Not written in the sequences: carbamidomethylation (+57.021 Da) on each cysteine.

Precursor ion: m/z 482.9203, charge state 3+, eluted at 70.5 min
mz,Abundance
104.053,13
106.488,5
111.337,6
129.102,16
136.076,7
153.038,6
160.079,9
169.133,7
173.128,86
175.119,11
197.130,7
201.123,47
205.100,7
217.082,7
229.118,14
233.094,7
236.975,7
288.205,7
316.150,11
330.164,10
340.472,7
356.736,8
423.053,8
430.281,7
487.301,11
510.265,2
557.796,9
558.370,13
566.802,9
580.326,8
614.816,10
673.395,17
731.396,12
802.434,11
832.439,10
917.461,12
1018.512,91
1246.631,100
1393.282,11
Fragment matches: a2 173.128, y1 175.119, b2 201.123, int TD 217.082, int LD 229.118, y2 288.205, b3 316.150, int DLT 330.164, y4 430.281, y10-17^2+ 557.796, y5 558.370, y11-18^2+ 614.816, y6 673.395, y7 802.434, y8 917.461, y9 1018.512, y11 1246.631
Proposed peptides:
* SLDLTDEDKAAIR 0.99
Mods: none | Bonds covered: 10 of 12 | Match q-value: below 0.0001 | Precursor neutral mass: 1445.739 Da | Residues the ladder does not order: S1-L2

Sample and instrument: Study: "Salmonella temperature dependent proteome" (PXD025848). The sample comes from Salmonella enterica subsp. enterica serovar Typhimurium str. 14028S. Recorded for this sample: strain: 14028s (NCTC 12023); genotype: wild type; material: whole cell lysate; treatment: growth temperature 20 °C; medium: LB medium. Peptides were generated by digestion with trypsin. Data acquired on Q Exactive.